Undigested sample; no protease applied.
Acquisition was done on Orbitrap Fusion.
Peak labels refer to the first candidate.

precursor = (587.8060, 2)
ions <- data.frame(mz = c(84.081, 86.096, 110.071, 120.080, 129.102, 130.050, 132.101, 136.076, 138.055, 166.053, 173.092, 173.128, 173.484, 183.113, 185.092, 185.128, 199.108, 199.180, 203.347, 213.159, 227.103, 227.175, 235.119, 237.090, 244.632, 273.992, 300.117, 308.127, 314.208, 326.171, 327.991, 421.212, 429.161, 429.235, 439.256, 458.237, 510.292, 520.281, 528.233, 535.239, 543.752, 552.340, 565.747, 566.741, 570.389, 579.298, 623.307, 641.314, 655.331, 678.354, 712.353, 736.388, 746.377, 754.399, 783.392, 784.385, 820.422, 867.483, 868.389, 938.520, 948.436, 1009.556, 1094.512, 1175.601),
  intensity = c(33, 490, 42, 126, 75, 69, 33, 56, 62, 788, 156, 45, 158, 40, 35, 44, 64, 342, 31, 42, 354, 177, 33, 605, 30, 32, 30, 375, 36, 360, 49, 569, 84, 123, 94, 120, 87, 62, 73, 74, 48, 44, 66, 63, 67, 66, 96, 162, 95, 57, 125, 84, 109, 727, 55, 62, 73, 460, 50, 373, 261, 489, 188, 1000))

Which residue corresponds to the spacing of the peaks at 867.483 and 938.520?
A gap of 71.037 fits alanine (A), residue mass 71.037.

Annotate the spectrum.
- y1 +M[Oxidation], 166.053
- y2 +A, 237.090
- y3 +A, 308.127
- y4 +L, 421.212
- y5 +V, 520.281
- y7 +PE, 746.377
- y9 +SD, 948.436
- b2 +IL, 227.175
- b3 +S, 314.208
- b4 +D, 429.235
- b6 +PE, 655.331
- b7 +V, 754.399
- b8 +L, 867.483
- b9 +A, 938.520
- b10 +A, 1009.556
- y2-64, 173.092
- b7-18, 736.388
- a2, 199.180
- precursor-17^2+, 579.298
- internal LA, 185.128
- internal PE-28, 199.108
- internal VL, 213.159
- internal PE, 227.103
- internal SDP, 300.117
- internal PEV, 326.171
- internal SDPE, 429.161
- internal PEVL, 439.256
- internal PEVLA, 510.292
- imm L/I, 86.096

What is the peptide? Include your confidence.
ILSDPEVLAAM[Oxidation]
Match confidence: 0.99

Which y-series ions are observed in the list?
y1, y2, y3, y4, y5, y7 and y9.

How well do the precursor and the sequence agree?
The calculated value is m/z 587.8048, and the resulting error is +2.0 ppm.